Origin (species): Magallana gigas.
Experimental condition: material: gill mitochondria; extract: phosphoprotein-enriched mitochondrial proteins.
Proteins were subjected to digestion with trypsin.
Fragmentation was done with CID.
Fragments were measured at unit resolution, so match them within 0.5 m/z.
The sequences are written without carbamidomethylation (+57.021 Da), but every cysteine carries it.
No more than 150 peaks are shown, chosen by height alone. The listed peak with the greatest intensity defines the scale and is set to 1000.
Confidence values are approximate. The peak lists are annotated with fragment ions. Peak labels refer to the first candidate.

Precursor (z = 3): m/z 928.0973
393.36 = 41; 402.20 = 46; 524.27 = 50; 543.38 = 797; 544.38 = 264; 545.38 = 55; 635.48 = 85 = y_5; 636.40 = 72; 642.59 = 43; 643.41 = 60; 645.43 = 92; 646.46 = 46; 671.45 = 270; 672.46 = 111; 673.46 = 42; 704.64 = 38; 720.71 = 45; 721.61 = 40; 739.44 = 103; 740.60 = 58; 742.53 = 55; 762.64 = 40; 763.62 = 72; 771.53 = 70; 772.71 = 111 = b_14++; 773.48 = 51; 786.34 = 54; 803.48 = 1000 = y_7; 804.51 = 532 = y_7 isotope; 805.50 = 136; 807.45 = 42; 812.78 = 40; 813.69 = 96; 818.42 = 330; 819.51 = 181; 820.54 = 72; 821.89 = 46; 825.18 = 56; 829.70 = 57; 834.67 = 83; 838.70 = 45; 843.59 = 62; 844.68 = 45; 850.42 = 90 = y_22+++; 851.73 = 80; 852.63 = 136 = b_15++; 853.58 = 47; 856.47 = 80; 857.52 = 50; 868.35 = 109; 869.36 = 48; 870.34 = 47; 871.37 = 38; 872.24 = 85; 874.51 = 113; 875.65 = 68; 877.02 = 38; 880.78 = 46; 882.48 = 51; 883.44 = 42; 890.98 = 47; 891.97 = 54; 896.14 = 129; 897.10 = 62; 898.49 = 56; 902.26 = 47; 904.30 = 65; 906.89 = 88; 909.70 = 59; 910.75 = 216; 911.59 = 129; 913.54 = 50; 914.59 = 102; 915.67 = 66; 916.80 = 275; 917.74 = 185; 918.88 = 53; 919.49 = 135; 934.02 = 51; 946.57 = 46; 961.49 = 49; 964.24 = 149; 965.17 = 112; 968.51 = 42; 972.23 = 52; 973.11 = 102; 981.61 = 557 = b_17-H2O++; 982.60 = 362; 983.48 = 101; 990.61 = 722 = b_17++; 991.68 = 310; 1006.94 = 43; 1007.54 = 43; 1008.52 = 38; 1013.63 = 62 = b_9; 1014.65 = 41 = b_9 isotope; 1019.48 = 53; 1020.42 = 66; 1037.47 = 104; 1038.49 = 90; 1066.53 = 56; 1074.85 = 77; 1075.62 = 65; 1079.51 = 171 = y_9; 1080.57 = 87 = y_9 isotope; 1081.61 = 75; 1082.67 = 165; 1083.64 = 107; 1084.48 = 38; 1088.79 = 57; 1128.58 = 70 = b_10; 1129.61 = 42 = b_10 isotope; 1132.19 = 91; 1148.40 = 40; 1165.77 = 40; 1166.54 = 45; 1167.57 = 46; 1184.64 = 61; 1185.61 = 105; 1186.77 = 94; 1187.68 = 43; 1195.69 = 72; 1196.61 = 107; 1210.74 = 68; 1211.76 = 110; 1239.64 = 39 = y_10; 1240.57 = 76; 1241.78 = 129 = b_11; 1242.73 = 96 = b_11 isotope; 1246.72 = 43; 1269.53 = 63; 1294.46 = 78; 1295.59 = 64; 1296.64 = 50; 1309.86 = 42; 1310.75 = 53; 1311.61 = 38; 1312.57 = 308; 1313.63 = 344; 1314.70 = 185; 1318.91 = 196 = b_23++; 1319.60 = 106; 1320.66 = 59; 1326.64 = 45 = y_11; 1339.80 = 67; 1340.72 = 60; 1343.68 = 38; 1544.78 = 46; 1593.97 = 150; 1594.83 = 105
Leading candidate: AYHEQLTVADITNSCFEPANQM(ox)VK
Confidence: 99%
Alternative assignments: none in contention
Mods: oxidation on M22
Chemical formula: C119H184N32O41S2
Error: -1.3 ppm
Share of listed intensity explained: 26%
Cleavages seen: 10 of 23
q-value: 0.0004
Order not shown by the fragments: A1-Y2, H3-A9, T12-N13, F16-E17, P18-A19, N20-V23